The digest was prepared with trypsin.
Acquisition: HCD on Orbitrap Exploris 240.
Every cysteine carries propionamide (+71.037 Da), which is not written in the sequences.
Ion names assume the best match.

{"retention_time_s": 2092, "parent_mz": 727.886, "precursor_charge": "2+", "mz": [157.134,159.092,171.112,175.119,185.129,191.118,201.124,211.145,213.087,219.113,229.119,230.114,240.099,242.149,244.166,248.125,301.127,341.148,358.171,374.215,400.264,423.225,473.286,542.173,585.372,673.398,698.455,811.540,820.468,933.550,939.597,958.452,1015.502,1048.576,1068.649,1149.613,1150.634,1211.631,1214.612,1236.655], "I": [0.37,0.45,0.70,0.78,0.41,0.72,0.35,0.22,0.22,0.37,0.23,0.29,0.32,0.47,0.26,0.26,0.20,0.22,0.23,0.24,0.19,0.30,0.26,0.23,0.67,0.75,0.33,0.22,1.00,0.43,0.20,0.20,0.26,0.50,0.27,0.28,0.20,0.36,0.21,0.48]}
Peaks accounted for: [(820.468, "y7"), (175.119, "y1"), (673.398, "y6"), (191.118, "a2"), (1048.576, "y9"), (1236.655, "y11"), (933.550, "y8"), (219.113, "b2"), (1149.613, "y10"), (473.286, "y4"), (374.215, "y3")]
ID: AFSTDLFSLVAQR 0.99
Modified residues: none
Matched intensity: 40%
Bonds covered: 9 of 12
Termini: one end was not made by the enzyme